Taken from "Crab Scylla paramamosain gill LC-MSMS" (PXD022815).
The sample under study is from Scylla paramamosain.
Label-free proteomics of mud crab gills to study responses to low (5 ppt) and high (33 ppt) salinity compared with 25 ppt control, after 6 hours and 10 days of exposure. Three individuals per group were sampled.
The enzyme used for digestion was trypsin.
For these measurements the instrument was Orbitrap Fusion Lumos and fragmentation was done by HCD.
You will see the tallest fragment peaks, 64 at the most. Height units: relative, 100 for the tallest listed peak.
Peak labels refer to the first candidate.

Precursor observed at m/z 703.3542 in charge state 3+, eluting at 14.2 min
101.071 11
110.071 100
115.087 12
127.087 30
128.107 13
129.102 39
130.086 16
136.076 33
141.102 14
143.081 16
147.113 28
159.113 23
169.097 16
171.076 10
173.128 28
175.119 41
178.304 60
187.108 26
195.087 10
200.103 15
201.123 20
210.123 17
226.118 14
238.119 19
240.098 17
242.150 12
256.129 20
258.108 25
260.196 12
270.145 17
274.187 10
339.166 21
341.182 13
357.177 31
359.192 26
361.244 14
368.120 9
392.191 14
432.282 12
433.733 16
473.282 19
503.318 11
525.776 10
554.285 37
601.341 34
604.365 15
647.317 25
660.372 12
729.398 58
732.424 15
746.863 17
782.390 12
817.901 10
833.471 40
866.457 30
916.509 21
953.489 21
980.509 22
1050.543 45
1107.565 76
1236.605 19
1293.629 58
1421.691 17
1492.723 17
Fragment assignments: 175.119 is y1 | 274.187 is y2 | 473.282 is y4 | 601.341 is y5 | 729.398 is y6 | 866.457 is y7 | 433.733 is y7++ | 953.489 is y8 | 1050.543 is y9 | 525.776 is y9++ | 1107.565 is y10 | 554.285 is y10++ | 1236.605 is y11 | 1293.629 is y12 | 647.317 is y12++ | 1421.691 is y13 | 1492.723 is y14 | 746.863 is y14++ | 782.390 is y15++ | 817.901 is y16++ | 187.108 is b2 | 169.097 is b2-H2O | 256.129 is b3-H2O | 357.177 is b4-H2O | 159.113 is a2 | 115.087 is int. AA-CO | 143.081 is int. AA | 173.128 is int. TV-CO | 200.103 is int. AQ | 201.123 is int. TV | 242.150 is int. VAA | 359.192 is int. STVA | 101.071 is imm. Q | 110.071 is imm. H
ID: VSSTVAAAQGEGPSHQQAQVR (0.99)
Mods: none
Chemical formula: C86H142N30O32
Theoretical neutral mass: 2107.0406 Da
Mass error: +0.1 ppm
Matched intensity: 61%
Backbone bonds with an ion: 16 of 20
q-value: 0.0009
Measured neutral mass: 2107.041 Da
Order not fixed by the main ion series: V1-S2, S3-V5, A18-Q19